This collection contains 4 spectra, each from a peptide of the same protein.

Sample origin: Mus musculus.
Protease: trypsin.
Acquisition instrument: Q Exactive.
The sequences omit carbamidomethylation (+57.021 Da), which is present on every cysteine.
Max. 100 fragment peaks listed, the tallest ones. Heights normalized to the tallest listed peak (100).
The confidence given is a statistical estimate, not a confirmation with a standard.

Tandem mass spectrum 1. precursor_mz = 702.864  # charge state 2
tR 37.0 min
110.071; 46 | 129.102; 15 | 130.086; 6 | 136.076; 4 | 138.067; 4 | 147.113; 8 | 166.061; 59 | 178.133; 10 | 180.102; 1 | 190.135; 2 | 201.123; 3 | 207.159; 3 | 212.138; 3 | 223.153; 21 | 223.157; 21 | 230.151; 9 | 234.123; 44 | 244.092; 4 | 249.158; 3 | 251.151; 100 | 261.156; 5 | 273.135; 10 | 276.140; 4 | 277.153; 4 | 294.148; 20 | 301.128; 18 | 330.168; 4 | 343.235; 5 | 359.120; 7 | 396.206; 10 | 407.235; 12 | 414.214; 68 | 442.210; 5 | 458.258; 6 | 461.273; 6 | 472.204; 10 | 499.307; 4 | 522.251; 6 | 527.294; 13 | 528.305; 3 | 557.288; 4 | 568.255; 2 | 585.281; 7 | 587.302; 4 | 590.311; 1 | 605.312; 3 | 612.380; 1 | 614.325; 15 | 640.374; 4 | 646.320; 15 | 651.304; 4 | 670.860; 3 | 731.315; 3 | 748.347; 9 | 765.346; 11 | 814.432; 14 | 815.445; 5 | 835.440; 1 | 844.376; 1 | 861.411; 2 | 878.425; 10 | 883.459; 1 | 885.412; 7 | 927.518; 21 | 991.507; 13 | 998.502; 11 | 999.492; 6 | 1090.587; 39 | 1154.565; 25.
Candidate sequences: {"IHYLLNEDIM[Oxidation]K": "firm, 99%"}
Interpreted peaks:
251.151 → b2+
414.214 → b3+
110.071 → Imm-H
1154.565 → y9+
927.518 → y8-CH4SO+
223.157 → a2+
294.148 → y2+
301.128 → int(HY)
614.325 → y10-CH4SO++
646.320 → y10++
129.102 → y1-H2O+
814.432 → y7-CH4SO+
527.294 → b4+
991.507 → y8+
407.235 → y3+
765.346 → y6+
998.502 → b8+
878.425 → y7+
472.204 → int(LNED)
273.135 → int(HY-CO)
396.206 → b3-H2O+
230.151 → y2-CH4SO+
147.113 → y1+
359.120 → int(NED)
522.251 → y4+
458.258 → y4-CH4SO+
130.086 → y1-NH3+
343.235 → y3-CH4SO+
651.304 → y5+
277.153 → int(YL)
587.302 → y5-CH4SO+
244.092 → int(NE)
136.076 → Imm-Y
640.374 → b5+
249.158 → int(YL-CO)
670.860 → precursor-CH4SO++
861.411 → y7-NH3+
883.459 → b7+

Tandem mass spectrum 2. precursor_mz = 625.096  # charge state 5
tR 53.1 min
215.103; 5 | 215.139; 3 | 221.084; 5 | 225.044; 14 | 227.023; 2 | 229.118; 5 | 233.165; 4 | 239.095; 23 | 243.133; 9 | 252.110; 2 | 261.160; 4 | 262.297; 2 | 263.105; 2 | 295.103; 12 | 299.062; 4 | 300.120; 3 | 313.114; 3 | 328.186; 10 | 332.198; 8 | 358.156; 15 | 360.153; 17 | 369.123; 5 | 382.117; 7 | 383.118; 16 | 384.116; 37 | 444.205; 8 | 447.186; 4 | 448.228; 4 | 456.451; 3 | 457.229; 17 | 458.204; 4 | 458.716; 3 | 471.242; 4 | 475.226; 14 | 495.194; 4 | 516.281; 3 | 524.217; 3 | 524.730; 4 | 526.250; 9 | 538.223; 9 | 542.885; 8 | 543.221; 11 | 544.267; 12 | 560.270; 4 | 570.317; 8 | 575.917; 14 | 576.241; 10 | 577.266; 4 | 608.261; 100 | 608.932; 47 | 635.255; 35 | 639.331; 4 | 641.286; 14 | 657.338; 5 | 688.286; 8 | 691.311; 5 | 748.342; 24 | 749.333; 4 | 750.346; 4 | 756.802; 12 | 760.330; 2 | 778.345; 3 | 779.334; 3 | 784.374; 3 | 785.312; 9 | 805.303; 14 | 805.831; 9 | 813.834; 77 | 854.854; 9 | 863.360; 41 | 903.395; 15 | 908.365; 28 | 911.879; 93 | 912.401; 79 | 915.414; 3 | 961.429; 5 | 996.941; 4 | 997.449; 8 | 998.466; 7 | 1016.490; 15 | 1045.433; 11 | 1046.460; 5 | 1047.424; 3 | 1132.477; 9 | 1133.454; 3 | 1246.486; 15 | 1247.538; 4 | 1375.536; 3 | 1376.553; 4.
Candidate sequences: {"VDLEISPDFLAVPVGGHENSHCICGNER": "firm, 99%"}
Interpreted peaks:
608.261 → y16+++
911.879 → y16++
813.834 → y14++
863.360 → y15++
635.255 → y5+
908.365 → y7+
748.342 → y6+
360.153 → int(PDF)
457.229 → b4+
1016.490 → b9+
1246.486 → y10+
475.226 → y4+
575.917 → y15+++
805.303 → y14-NH3++
641.286 → y17+++
756.802 → y12++
543.221 → y14+++ M+1
1045.433 → y8+
328.186 → b3+
854.854 → y15-NH3++
243.133 → int(LE)
785.312 → y13++
1132.477 → y9+
570.317 → b5+
688.286 → y11++
542.885 → y14+++
332.198 → int(FLA)
997.449 → y18++ M+1
998.466 → b9-H2O+
229.118 → int(DL)
215.103 → b2+
961.429 → y17++
657.338 → b6+
233.165 → int(FL-CO)
261.160 → int(FL)
639.331 → b6-H2O+
996.941 → y18++
448.228 → int(PVGGH)
447.186 → int(SPDF)
458.204 → y4-NH3+
471.242 → int(DLEI)
215.139 → int(LE-CO)
300.120 → int(SPD)
1375.536 → y11+
263.105 → int(DF)
252.110 → int(GGH)

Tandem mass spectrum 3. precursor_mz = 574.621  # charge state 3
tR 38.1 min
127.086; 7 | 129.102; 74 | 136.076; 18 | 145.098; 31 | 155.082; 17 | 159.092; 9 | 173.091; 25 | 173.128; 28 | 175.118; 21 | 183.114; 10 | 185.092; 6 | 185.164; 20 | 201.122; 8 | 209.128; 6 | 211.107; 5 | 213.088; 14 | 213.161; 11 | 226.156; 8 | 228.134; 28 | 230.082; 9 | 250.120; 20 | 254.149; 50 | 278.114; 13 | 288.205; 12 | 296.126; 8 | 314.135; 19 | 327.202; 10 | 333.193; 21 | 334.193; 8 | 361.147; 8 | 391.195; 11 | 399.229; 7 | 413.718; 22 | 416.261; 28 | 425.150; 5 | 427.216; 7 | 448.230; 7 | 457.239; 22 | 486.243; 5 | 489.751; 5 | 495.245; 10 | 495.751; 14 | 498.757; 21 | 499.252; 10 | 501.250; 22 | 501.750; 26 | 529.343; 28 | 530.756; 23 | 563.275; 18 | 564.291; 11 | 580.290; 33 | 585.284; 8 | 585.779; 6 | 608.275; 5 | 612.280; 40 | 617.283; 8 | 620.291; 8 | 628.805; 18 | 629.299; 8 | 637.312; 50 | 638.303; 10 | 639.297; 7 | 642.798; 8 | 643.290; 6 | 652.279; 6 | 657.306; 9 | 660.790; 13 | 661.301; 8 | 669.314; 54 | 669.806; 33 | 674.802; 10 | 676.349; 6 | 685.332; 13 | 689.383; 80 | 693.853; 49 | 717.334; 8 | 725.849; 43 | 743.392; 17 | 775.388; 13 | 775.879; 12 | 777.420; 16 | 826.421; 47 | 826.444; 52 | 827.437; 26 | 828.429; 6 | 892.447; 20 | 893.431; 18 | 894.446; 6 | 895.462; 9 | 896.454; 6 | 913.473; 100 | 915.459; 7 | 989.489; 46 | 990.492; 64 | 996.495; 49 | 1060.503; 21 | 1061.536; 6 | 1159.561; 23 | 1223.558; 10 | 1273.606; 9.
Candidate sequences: {"ATVLNYM[Oxidation]SHCIQIR": "firm, 99%"}
Interpreted peaks:
913.473 → y7+
689.383 → y5+
669.314 → y10++
826.444 → y6+
254.149 → b3-H2O+
637.312 → y10-CH4SO++
693.853 → y11-CH4SO++
725.849 → y11++
612.280 → y9++
580.290 → y9-CH4SO++
145.098 → a2+
416.261 → y3+
529.343 → y4+
173.091 → b2+
530.756 → y8++
1159.561 → y9-CH4SO+
413.718 → y6++
457.239 → y7++
175.118 → y1+
498.757 → y8-CH4SO++
1060.503 → y8+
136.076 → Imm-Y
155.082 → b2-H2O+
775.388 → y12++
660.790 → y10-NH3++
288.205 → y2+
391.195 → int(LNY)
1223.558 → y9+
327.202 → int(VLN)
895.462 → y7-H2O+
1273.606 → y10-CH4SO+
717.334 → y11-NH3++
399.229 → y3-NH3+
448.230 → y7-H2O++
896.454 → y7-NH3+
425.150 → int(NYM[Oxidation])

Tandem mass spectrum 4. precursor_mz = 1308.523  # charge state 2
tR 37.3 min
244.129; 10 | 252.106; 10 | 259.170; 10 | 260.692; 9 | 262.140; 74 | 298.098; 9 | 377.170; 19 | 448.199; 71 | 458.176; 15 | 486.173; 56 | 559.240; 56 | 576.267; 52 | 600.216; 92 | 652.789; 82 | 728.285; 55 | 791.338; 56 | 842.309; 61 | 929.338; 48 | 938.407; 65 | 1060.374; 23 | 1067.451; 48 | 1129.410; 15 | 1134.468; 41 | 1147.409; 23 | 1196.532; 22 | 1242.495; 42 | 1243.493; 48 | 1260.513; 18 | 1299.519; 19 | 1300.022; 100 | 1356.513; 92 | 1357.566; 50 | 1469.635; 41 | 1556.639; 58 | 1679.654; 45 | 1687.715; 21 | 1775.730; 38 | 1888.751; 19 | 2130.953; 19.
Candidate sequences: {"STCHNQNSMSICEEFSQQADDK": "firm, 99%"}
Interpreted peaks:
1300.022 → precursor-NH3++
600.216 → b5+
1356.513 → y11+
262.140 → y2+
448.199 → y4+
938.407 → y8+
842.309 → b7+
1556.639 → y13+
559.240 → y5-NH3+
791.338 → y7+
486.173 → b4+
728.285 → b6+
576.267 → y5+
1243.493 → b11-NH3+
929.338 → b8+
1067.451 → y9+
1242.495 → b11-H2O+
1469.635 → y12+
1134.468 → y19++
1060.374 → b9+
1147.409 → b10+
1687.715 → y14+
1299.519 → precursor-H2O++
1888.751 → y16+
377.170 → y3+
1260.513 → b11+
1129.410 → b10-H2O+
458.176 → a4+
252.106 → int(HN)
244.129 → y2-H2O+

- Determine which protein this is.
  Pregnancy zone protein (Pzp, Q61838).

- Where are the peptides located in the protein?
  STCHNQNSMSICEEFSQQADDK (275-296), IHYLLNEDIMK (477-487), ATVLNYMSHCIQIR (824-837), VDLEISPDFLAVPVGGHENSHCICGNER (838-865).

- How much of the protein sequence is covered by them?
  The covered part amounts to 75 of 1495 residues (5%).